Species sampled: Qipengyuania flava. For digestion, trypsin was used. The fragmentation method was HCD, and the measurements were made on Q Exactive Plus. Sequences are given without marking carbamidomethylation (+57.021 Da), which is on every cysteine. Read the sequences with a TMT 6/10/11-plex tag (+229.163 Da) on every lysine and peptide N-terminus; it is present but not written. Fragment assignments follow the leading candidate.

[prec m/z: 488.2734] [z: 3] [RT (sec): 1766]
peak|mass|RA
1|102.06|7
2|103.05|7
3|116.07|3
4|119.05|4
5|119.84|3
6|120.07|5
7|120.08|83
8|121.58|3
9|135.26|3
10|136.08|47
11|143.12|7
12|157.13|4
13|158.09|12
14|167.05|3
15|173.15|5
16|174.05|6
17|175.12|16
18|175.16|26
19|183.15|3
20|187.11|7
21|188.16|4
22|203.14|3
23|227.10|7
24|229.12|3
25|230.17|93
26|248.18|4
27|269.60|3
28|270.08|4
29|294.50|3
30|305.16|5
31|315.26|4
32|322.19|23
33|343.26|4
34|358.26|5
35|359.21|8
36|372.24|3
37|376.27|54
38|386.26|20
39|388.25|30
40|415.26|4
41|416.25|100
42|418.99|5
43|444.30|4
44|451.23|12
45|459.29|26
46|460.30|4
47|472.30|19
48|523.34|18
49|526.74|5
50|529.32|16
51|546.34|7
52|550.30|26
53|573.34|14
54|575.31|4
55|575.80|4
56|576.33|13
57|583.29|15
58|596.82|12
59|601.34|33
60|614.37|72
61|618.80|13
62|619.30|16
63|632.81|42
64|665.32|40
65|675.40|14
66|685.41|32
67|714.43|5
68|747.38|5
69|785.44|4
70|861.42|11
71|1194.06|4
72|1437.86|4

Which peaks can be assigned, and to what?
[(175.12, "y1 +R"), (322.19, "y2 +F"), (451.23, "y3 +E"), (550.30, "y4 +V"), (665.32, "y5 +D"), (386.26, "b2 +GV"), (614.37, "b4 +LD"), (685.41, "b5 +A"), (158.09, "y1-NH3"), (305.16, "y2-NH3"), (358.26, "a2"), (102.06, "immonium E"), (120.08, "immonium F"), (230.17, "cleaved tag")]

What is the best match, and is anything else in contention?
1) GVLDAIDVEFR - 99%

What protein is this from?
Pyridine nucleotide-disulfide oxidoreductase (EKJ_26060, A0A3T1CL81), residues 183 to 193.